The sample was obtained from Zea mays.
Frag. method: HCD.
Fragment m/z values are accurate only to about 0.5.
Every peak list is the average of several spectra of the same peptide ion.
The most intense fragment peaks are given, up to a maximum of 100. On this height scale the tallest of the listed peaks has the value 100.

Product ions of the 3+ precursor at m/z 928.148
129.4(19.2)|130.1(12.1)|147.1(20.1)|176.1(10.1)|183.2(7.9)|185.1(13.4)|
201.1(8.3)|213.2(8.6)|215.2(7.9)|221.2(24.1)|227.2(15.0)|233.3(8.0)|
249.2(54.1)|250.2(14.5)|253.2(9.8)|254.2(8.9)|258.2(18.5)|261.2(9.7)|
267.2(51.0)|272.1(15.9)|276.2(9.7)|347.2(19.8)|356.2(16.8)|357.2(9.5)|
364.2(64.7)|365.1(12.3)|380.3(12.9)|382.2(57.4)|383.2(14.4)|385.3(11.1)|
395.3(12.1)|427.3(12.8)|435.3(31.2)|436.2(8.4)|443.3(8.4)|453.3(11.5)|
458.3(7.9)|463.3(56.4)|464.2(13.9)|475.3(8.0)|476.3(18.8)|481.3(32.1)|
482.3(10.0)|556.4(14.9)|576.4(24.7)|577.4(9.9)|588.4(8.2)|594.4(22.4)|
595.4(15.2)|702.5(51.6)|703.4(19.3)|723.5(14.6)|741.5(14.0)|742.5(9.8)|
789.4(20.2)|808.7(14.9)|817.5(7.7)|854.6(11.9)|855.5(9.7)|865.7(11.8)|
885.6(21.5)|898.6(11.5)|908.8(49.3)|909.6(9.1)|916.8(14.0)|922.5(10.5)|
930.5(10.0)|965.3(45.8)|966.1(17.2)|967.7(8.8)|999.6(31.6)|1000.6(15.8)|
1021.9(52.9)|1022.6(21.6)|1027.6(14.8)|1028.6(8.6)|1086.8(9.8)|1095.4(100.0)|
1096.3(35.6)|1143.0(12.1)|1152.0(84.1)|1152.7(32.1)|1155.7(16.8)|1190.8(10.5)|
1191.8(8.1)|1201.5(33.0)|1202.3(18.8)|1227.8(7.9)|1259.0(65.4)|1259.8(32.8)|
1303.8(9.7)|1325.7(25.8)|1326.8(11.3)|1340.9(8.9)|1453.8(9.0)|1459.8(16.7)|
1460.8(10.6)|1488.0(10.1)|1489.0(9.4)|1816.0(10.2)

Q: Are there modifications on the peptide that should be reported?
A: None.

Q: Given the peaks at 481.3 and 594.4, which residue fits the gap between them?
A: They sit 113.1 apart, and that matches leucine or isoleucine (L/I) (residue mass 113.1).

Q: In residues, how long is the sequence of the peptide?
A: The peptide has 24 residues.

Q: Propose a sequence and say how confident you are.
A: EHDVLFLLSIRPSFEPLSPEEAEK [99%]

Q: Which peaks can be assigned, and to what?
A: 147.1 -> y1, 249.2 -> b2-18, 258.2 -> y2-18, 267.2 -> b2, 276.2 -> y2, 347.2 -> y3, 364.2 -> b3-18, 365.1 -> b3-18 13C, 382.2 -> b3, 383.2 -> b3 13C, 395.3 -> y7^2, 453.3 -> a4, 458.3 -> y4-18, 463.3 -> b4-18, 464.2 -> b4-18 13C, 476.3 -> y4, 481.3 -> b4, 482.3 -> b4 13C, 576.4 -> b5-18, 577.4 -> b5-18 13C, 594.4 -> b5, 702.5 -> y6, 703.4 -> y6 13C, 723.5 -> b6-18, 741.5 -> b6, 789.4 -> y7, 808.7 -> y14^2, 854.6 -> b7, 885.6 -> y8-17 or y23^3, 908.8 -> y16^2, 922.5 -> precursor-18^3, 965.3 -> y17^2, 967.7 -> b8, 999.6 -> y9, 1000.6 -> y9 13C, 1021.9 -> y18^2, 1095.4 -> y19^2, 1152.0 -> y20^2, 1201.5 -> y21^2, 1259.0 -> y22^2, 1459.8 -> y13, 1460.8 -> y13 13C, 1816.0 -> y16

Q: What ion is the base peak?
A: The signal at m/z 1095.4 is annotated y19^2: the last 19 residues (FLLSIRPSFEPLSPEEAEK), charge 2+.

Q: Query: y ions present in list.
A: y1, y2, y3, y4, y6, y7, y9, y13, y14, y16, y17, y18, y19, y20, y21 and y22.